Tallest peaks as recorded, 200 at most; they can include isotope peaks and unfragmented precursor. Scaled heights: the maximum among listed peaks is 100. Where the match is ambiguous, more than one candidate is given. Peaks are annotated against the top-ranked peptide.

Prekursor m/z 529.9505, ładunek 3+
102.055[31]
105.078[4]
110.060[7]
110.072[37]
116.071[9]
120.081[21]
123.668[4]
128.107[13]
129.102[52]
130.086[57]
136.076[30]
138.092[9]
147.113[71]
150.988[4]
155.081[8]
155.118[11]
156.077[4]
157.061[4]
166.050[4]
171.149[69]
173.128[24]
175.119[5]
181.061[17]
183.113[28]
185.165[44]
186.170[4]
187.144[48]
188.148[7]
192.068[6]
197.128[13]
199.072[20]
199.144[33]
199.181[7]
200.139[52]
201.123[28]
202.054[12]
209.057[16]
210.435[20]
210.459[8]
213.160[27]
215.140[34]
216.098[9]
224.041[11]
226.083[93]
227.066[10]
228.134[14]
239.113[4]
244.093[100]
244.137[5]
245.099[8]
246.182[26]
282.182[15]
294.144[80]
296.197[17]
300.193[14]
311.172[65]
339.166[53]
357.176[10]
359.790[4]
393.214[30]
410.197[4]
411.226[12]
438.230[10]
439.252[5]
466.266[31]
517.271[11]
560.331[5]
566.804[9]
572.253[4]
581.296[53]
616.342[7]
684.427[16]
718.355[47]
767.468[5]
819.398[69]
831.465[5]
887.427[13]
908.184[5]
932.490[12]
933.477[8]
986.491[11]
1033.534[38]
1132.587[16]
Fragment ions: 244.093 b2 | 226.083 b2-H2O | 147.113 y1 | 819.398 y7 | 171.149 VV-CO internal | 130.086 y1-NH3 | 581.296 y5 | 339.166 b3-H2O | 129.102 y1-H2O | 200.139 NI-CO internal | 187.144 TL-CO internal | 718.355 y6 | 185.165 IV-CO internal | 1033.534 y9 | 110.072 immonium H | 215.140 TL internal | 199.144 VV internal | 102.055 a1 | 466.266 y4 | 136.076 immonium Y | 183.113 VT-H2O internal | 201.123 VT internal | 213.160 IV internal | 246.182 y2 | 173.128 VT-CO internal | 1132.587 y10 | 282.182 VVT-H2O internal | 300.193 VVT internal | 228.134 NI internal | 197.128 TL-H2O internal | 932.490 y8 | 411.226 y11+++ | 517.271 y9++ | 438.230 b4-H2O | 357.176 b3 | 227.066 b2-NH3 | 216.098 a2 | 566.804 y10++ | 245.099 b2 13C | 616.342 y11++ | 188.148 TL-CO internal 13C | 239.113 TH internal | 410.197 y7++ | 186.170 IV-CO internal 13C
ID: ENIVVTLTHN(+0.98)GYVK
Probability correct: 99%
Modifications: deamidation on N10
Chemical formula: C71H114N18O23
Share of listed intensity explained: 73%
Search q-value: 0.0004
Protein match: DNA gyrase subunit A (gyrA, P05653)
Neutral mass: 1586.830 Da

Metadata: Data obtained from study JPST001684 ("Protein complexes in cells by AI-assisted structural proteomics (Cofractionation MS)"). Taxon: Bacillus subtilis subsp. subtilis str. 168. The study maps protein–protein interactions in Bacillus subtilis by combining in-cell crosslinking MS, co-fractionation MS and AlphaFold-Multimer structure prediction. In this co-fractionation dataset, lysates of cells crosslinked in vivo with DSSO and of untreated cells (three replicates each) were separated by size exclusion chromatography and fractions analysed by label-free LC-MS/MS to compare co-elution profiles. Experimental condition: strain: 168. Digestion protease: trypsin. Which instrument? Q Exactive.